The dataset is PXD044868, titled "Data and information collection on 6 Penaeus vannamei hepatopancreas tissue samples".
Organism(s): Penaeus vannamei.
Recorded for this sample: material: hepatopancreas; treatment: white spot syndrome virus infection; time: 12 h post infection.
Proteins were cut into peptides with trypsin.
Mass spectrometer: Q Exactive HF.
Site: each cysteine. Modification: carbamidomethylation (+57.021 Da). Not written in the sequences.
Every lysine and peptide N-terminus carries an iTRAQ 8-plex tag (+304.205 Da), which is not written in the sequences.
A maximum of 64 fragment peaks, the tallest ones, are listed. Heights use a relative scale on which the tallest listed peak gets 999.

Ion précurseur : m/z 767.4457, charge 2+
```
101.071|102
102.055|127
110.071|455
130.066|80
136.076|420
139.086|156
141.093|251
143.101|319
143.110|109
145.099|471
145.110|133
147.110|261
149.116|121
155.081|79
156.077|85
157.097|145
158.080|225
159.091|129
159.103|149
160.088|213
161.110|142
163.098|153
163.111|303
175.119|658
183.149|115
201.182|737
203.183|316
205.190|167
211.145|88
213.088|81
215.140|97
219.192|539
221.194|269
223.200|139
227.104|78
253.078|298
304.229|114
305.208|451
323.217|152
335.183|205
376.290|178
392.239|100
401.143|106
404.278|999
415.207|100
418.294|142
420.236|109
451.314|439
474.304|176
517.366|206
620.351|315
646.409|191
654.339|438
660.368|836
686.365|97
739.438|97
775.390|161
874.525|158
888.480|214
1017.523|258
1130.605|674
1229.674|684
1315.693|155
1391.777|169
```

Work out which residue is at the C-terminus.
Residue: arginine (R).

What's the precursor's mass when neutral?
Applying (m/z − 1.00728) × 2 yields 1532.877 Da.

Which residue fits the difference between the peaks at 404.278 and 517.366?
Gap of 113.088 observed, consistent with residue mass 113.084 for leucine or isoleucine (L/I).

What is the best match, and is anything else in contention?
1) VLELDGETVVR: very strong, 99%

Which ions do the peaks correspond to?
175.119  y1
474.304  y4
660.368  y6
775.390  y7
888.480  y8
1017.523  y9
1130.605  y10
404.278  b1
517.366  b2
646.409  b3
874.525  b5
376.290  a1
102.055  imm. E

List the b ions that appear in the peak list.
b1, b2, b3 and b5.

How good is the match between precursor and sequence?
The m/z calculates to 767.4431, so the error is +3.4 ppm.